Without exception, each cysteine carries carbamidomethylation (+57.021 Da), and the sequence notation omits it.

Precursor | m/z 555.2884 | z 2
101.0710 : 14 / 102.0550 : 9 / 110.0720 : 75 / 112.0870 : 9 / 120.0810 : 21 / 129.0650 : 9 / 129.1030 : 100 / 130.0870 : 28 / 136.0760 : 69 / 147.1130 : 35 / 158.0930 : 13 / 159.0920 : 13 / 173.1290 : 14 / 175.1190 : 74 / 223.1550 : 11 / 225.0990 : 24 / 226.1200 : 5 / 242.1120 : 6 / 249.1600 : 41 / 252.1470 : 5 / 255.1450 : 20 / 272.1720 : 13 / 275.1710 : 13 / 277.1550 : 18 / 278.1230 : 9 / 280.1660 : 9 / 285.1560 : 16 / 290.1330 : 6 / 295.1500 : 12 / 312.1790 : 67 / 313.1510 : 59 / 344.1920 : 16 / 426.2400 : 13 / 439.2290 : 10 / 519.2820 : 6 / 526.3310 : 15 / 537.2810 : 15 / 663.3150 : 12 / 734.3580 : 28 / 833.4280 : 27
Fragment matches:
110.0720	immonium H
112.0870	immonium R-NH3
136.0760	immonium Y
158.0930	y1-NH3
175.1190	y1
249.1600	a2
277.1550	b2
439.2290	y3
663.3150	y5
734.3580	y6
833.4280	y7
Possible sequences: {"YLVASHTYR": 0.99}
Mods: none | Theoretical neutral mass: 1108.5665 Da | Precursor error: -3.9 ppm | Matched intensity: 39% | Backbone bonds with an ion: 5 of 8 | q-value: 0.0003 | From protein: NTF2 domain-containing protein (NCU03631, Q1K7Q3) | Position in protein: 178-186 | Observed mass: 1108.562 Da

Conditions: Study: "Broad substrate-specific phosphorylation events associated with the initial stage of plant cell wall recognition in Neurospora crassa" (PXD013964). Origin (species): Neurospora crassa. Recorded for this sample: strain: FGSC 2489; genotype: wild type; medium: Vogel's salts, pre-grown on 2% sucrose; treatment: D-galacturonic acid + L-rhamnose; dose: 1 mM each; time: 2 minute. The sample was digested using trypsin. The mass spectrometer was Q Exactive.